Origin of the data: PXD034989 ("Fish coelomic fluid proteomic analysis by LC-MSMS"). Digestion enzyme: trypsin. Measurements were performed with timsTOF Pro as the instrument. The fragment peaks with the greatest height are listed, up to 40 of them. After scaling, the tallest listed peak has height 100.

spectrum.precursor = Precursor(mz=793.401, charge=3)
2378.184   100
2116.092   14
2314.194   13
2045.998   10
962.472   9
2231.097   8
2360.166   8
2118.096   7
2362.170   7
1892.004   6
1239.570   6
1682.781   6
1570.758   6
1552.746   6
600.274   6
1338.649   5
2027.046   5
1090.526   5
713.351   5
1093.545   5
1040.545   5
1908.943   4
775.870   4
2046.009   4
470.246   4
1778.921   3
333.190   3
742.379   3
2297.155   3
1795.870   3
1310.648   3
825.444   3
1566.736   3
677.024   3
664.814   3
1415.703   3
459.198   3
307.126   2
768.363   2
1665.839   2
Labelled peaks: 333.190 = y2 +WK | 470.246 = y3 +H | 1040.545 = y8 | 1415.703 = y11 +EM[Oxidation]V | 1552.746 = y12 +H | 1665.839 = y13 +L | 1778.921 = y14 +L | 1892.004 = y15 +I | 677.024 = y16+++ +H | 2116.092 = y17 +S | 2231.097 = y18 +D | 600.274 = b5 | 713.351 = b6 +L | 1239.570 = b10 | 1338.649 = b11 +V | 1682.781 = b14 +SQE | 1795.870 = b15 +I | 1908.943 = b16 +I | 2046.009 = b17 +H | 768.363 = b13-H2O++ | 1310.648 = a11 | 2378.184 = parent
Leading candidate: FDSHILLHEM[Oxidation]VSQEIIHWK (99%)
Molecular formula: C109H164N28O30S | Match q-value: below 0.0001 | Source protein: Latexin (lxn, A0A8C9YF81) | Position in protein: 226-244 | Order not shown by the fragments: E9-M10, S12-E14, W18-K19